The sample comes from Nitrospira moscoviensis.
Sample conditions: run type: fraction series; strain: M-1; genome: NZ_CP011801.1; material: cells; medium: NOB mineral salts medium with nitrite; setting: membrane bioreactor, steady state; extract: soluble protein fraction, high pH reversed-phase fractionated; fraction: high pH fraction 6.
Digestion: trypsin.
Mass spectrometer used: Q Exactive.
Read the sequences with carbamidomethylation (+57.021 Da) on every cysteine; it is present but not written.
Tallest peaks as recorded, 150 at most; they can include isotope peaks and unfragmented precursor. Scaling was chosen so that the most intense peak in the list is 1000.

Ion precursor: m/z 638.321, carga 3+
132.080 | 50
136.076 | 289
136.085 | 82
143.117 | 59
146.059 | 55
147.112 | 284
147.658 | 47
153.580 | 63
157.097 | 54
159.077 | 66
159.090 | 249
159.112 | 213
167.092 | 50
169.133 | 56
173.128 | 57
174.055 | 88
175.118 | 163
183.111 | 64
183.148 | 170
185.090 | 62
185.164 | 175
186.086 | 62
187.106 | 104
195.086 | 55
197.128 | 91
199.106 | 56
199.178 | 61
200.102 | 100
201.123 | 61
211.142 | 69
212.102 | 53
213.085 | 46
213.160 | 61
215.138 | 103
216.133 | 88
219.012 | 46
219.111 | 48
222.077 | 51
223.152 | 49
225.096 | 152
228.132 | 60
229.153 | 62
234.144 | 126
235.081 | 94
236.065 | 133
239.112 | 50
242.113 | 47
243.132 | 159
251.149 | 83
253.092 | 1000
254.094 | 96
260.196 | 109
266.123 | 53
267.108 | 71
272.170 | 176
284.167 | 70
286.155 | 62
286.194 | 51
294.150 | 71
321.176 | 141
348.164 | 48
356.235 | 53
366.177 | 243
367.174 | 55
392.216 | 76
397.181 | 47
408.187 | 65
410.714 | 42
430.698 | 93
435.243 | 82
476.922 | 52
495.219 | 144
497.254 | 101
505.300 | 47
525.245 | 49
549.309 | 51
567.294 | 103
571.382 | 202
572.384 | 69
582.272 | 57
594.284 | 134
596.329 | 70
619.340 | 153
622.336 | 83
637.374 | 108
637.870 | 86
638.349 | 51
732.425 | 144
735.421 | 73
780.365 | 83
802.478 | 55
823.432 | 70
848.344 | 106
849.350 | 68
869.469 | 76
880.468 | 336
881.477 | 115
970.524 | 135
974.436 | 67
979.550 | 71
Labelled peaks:
y1 +K	147.112
y2 +S	234.144
y3 +S	321.176
y4 +A	392.216
y5 +L	505.300
y6 +N	619.340
y7 +L	732.425
y8 +H	869.469
y8^2	435.243
y9 +T	970.524
y10^2 +Y	567.294
b2 +DH	253.092
b3 +I	366.177
b4 +E	495.219
b5 +V	594.284
b6 +W	780.365
y2-H2O	216.133
b2-H2O	235.081
b3-H2O	348.164
b4-H2O^2	239.112
b9-H2O^2	582.272
a2	225.096
int(AS)	159.077
int(IE-CO)	215.138
int(HI-CO)	223.152
int(LN)	228.132
int(IE)	243.132
int(HI)	251.149
int(VW)	286.155
Imm-Y	136.076
Imm-W	159.090
b2 M+1	254.094
Call: DHIEVWYTHLNLASSK
Probability correct: 99%
Not ruled out: none in contention
Modifications: none
Chemical formula: C87H129N23O26
Calculated mass: 1911.9479 Da
Share of listed intensity explained: 46%
Bonds covered: 14 of 15
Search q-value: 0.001
Source protein: Alginate export domain-containing protein (NITMOv2_4425, A0A0K2GIM6)
Species: Nitrospira moscoviensis
Neutral mass: 1911.941 Da
Order taken from the database: D1-H2